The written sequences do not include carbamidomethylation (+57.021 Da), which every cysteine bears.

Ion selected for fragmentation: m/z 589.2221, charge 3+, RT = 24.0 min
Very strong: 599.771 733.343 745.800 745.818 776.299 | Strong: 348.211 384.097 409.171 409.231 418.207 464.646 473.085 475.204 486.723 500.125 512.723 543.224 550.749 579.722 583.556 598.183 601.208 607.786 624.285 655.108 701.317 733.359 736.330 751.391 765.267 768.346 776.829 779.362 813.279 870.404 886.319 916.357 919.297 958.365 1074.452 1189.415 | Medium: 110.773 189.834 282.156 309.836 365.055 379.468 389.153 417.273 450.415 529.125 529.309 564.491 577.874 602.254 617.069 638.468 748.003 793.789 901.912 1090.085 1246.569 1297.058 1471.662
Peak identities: 418.207 y4 | 733.343 y7 +SVE | 870.404 y8 +H | 550.749 y10++ +ET | 624.285 y11++ +F | 745.800 y12++ +Y(+79.97) | 601.208 b9-H2O++
ID: DCY(+79.97)FETHSVEDAGR, probability 90%
Modifications: phosphorylation on Y3
Error: -0.3 ppm
Backbone bonds with an ion: 6 of 13
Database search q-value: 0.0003
Species: Homo sapiens
Order not fixed by the main ion series: D1-C2, E5-T6, S8-E10, D11-R14

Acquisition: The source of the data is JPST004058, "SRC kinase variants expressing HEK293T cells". The specimen is from Homo sapiens. Sample details: strain: HEK293T; material: cell lysate; extract: TiO2 phosphopeptide enrichment. Digestion enzyme: trypsin.